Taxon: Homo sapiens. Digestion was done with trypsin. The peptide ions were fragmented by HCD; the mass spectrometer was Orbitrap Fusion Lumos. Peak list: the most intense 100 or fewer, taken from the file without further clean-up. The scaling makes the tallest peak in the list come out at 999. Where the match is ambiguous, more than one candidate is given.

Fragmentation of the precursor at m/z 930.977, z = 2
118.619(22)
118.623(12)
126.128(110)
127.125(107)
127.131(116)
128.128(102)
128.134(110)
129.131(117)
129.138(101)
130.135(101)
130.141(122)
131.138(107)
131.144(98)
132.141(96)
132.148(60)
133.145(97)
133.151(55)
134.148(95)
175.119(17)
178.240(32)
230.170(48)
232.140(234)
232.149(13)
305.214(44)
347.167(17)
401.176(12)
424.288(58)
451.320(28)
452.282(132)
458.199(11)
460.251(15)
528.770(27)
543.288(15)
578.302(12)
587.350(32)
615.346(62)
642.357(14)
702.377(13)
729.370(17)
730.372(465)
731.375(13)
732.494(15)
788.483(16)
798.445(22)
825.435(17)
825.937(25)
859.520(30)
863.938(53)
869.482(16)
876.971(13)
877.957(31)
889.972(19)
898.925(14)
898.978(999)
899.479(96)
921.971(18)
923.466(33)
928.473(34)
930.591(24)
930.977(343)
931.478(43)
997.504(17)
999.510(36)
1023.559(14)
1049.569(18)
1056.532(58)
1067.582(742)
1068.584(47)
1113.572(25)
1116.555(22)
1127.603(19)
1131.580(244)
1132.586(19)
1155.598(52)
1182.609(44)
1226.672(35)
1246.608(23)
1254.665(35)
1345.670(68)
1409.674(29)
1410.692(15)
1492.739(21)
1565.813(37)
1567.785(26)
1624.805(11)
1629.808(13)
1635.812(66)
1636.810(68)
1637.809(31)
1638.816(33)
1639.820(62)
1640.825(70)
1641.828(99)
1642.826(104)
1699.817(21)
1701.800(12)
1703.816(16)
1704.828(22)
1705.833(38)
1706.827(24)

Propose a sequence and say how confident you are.
(tmtpro)-FYDPTAGVVM(ox)LDGR
Chance of being right: 99%

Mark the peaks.
898.978 (p-CH4SO²⁺), 1067.582 (y11-CH4SO), 730.372 (b3), 930.977 (p²⁺), 1131.580 (y11), 232.140 (y2), 452.282 (b1), 130.141 (reporter), 129.131 (reporter), 127.131 (reporter), 128.134 (reporter), 126.128 (reporter), 131.138 (reporter), 127.125 (reporter), 128.128 (reporter), 129.138 (reporter), 130.135 (reporter), 131.144 (reporter), 133.145 (reporter), 899.479 (p-CH4SO²⁺+i), 132.141 (reporter), 134.148 (reporter), 1345.670 (y13-CH4SO), 615.346 (b2), 132.148 (reporter), 424.288 (a1), 1056.532 (b7), 133.151 (reporter), 1155.598 (b8), 1068.584 (y11-CH4SO+i), 305.214 (intact tag), 1182.609 (y12-CH4SO), 931.478 (p²⁺+i), 1565.813 (b12-CH4SO), 999.510 (b6), 1254.665 (b9), 1226.672 (a9), 928.473 (b5), 587.350 (a2), 1409.674 (y13), 1113.572 (y11-H2O), 1246.608 (y12), 798.445 (y8-CH4SO), 1127.603 (a8), 1132.586 (y11+i), 921.971 (p-H2O²⁺), 347.167 (y3), 175.119 (y1), 869.482 (y9-CH4SO), 543.288 (y5-CH4SO), 460.251 (y4), 642.357 (y6-CH4SO), 731.375 (b3+i), 702.377 (a3), 1629.808 (b12)

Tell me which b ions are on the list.
b1, b2, b3, b5, b6, b7, b8, b9 and b12.

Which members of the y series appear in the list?
y1, y2, y3, y4, y11, y12 and y13.

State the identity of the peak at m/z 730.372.
At m/z 730.372 the ion is b3, which denotes the first 3 residues (FYD), charge 1+.